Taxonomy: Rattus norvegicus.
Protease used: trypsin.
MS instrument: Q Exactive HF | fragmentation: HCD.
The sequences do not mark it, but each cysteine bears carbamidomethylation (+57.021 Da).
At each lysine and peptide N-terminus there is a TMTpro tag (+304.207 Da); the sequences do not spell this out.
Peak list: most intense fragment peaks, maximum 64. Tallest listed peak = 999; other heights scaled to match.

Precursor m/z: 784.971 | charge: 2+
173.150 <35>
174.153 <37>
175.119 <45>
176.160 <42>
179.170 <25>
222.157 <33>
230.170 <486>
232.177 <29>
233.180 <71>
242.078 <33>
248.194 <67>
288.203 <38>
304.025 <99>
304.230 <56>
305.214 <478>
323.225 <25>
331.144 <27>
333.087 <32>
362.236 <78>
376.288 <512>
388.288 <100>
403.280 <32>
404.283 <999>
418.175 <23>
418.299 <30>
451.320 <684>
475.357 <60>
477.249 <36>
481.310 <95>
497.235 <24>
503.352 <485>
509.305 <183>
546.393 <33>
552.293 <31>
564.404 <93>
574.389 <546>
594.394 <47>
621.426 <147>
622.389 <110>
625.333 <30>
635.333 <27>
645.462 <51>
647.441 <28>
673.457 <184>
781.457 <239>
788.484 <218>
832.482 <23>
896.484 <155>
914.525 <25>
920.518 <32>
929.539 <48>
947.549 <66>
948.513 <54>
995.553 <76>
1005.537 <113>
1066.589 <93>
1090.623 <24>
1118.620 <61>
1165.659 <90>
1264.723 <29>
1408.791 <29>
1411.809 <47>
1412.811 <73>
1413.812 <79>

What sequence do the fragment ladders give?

A precursor at m/z 784.971 with charge 2+ means a neutral mass of 1567.927 Da.

y series, read from the C-terminus, beginning at water plus a proton (19.018):
y1 451.320: +432.302 = K(+304.21)
y2 564.404: +113.084 = L/I
y3 621.426: +57.022 = G
y4 781.457: +160.031 = C(+57.02)
y5 896.484: +115.027 = D
y6 995.553: +99.069 = V
y7 1066.589: +71.036 = A
y8 1165.659: +99.070 = V
The gap from the last y ion to the whole peptide (MH+) is 403.28, which corresponds to V with the terminal +304.21

b ladder as read from the N-terminus, with a proton (1.007) as the base:
b1 404.283: +403.276 = V with the terminal +304.21
b2 503.352: +99.069 = V
b3 574.389: +71.037 = A
b4 673.457: +99.068 = V
b5 788.484: +115.027 = D
b6 948.513: +160.029 = C(+57.02)
b7 1005.537: +57.024 = G
b8 1118.620: +113.083 = L/I
From the last b ion to the whole peptide (MH+ - H2O): 432.30 = K(+304.21)

The assignment is VVAVDCGIK, and calculation gives its mass as 1567.925 Da. Caveat: nothing in these steps tells L from I.

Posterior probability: 0.99
Annotation: cleaved tag 305.21, int CGI 331.14, int DCG 333.09, a1 376.29, b1 404.28, y1 451.32, a2 475.36, b2 503.35, a3 546.39, y2 564.40, b3 574.39, y3 621.43, a4 645.46, b4 673.46, y4 781.46, b5 788.48, y5 896.48, a6 920.52, b6 948.51, y6 995.55, b7 1005.54, y7 1066.59, a8 1090.62, b8 1118.62, y8 1165.66